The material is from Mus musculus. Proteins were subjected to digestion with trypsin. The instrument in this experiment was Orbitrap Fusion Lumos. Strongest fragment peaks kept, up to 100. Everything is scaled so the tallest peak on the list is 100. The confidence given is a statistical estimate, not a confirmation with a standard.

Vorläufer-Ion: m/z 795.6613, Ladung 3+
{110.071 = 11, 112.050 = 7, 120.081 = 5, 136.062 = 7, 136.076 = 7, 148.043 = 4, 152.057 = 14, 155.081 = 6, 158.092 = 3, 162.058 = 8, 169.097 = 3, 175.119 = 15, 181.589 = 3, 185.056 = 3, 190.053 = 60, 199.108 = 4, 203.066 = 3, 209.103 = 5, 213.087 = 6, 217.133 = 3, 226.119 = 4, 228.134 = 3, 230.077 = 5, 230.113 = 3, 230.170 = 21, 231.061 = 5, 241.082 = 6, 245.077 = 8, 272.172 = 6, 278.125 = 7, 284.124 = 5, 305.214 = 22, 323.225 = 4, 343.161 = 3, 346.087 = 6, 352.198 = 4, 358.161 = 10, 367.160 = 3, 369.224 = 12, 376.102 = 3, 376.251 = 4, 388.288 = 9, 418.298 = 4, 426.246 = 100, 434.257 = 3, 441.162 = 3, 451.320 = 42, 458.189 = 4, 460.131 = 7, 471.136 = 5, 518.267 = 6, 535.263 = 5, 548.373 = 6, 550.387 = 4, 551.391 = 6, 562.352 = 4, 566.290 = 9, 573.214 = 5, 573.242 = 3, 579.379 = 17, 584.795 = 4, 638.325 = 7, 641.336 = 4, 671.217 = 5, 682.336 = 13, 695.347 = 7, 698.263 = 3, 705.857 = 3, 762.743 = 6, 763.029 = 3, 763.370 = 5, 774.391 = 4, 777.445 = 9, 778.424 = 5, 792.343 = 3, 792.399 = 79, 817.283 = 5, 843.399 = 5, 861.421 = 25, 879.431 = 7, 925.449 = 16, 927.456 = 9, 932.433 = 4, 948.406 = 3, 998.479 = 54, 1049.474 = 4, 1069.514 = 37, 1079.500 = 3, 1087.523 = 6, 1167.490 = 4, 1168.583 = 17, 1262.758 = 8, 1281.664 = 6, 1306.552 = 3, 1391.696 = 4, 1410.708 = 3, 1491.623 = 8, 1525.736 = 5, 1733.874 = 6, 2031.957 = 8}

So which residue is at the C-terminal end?
Arginine (R)

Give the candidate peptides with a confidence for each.
[+42.0106]-M[+15.9949]DDDNLDELVAHS[+79.9663]PGPDGPPR (confident, 99%)

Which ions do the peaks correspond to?
110.071	H immonium
155.081	internal PG
158.092	y1-NH3
162.058	a1
175.119	y1
190.053	b1
203.066	internal DD-CO
209.103	internal AH
213.087	internal PD
228.134	internal NL
230.077	internal DN
231.061	internal DD
241.082	b2-CH4SO
245.077	internal DE
272.172	y2
343.161	internal DNL
346.087	internal DDD
352.198	y3-NH3
358.161	internal LDE
367.160	internal PGPD
369.224	y3
376.102	internal AHS[+79.9663]
426.246	y4
458.189	internal DDNL
460.131	internal DDDN
471.136	b4-CH4SO
535.263	y11-H3PO4++
584.795	y12-H3PO4++
638.325	y6
641.336	y13-H3PO4++
695.347	y7
698.263	b6-CH4SO
705.857	y14-H3PO4++
763.370	y15-H3PO4++
774.391	y8-H2O
792.399	y8
861.421	y9-H3PO4
998.479	y10-H3PO4
1049.474	y20-H3PO4++
1069.514	y11-H3PO4
1167.490	y11
1168.583	y12-H3PO4
1281.664	y13-H3PO4
1410.708	y14-H3PO4
1525.736	y15-H3PO4

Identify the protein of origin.
PHD and RING finger domain-containing protein 1 (Phrf1, A6H619), residues 1 to 21.

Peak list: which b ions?
b1.

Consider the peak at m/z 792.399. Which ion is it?
The peak at m/z 792.399 is the ion y8, which here means the last 8 residues (PGPDGPPR), charge 1+.